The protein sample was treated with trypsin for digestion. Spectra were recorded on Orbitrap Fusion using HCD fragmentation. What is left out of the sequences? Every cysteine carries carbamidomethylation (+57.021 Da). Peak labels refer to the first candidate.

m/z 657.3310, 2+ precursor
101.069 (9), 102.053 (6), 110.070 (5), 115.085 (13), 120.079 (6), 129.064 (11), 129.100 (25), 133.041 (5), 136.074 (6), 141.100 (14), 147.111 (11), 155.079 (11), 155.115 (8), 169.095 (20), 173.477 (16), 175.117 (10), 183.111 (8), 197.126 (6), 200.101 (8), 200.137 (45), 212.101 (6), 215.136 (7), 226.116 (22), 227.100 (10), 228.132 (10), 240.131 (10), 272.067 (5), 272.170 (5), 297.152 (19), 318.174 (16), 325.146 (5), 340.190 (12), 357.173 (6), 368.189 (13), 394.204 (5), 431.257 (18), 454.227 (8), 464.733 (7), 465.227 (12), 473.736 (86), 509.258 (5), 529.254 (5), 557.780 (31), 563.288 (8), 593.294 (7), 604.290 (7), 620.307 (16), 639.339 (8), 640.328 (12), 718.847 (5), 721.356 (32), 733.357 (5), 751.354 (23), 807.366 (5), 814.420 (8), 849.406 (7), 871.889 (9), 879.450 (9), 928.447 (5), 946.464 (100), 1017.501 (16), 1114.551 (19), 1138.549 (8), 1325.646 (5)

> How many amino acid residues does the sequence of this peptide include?
Number of residues: 14.

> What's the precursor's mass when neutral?
From (m/z − 1.00728) × 2 we get 1312.647 Da.

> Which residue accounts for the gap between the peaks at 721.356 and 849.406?
That is a gap of 128.050, so it matches glutamine (Q) (residue mass 128.059).

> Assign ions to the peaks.
y1 +R (175.12); y5 (563.29); y6 +G (620.31); y7 +T (721.36); y8 +Q (849.41); y9 +P (946.46); y9++ (473.74); y10 +A (1017.50); y10++ (509.26); y11 +P (1114.55); y11++ (557.78); b2 +AG (129.06); b3 +A (200.10); b4 +P (297.15); b5 +A (368.19); b7 +PQ (593.29); y9-H2O (928.45); y9-H2O++ (464.73); y9-NH3++ (465.23); b9-H2O (733.36); a2 (101.07); int AP-CO (141.10); int GP (155.08); int AP (169.10); int PQ (226.12); int APA (240.13); int PAPQ (394.20); immonium F (120.08)

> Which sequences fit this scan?
1) AGAPAPQTGPSFGR (very strong)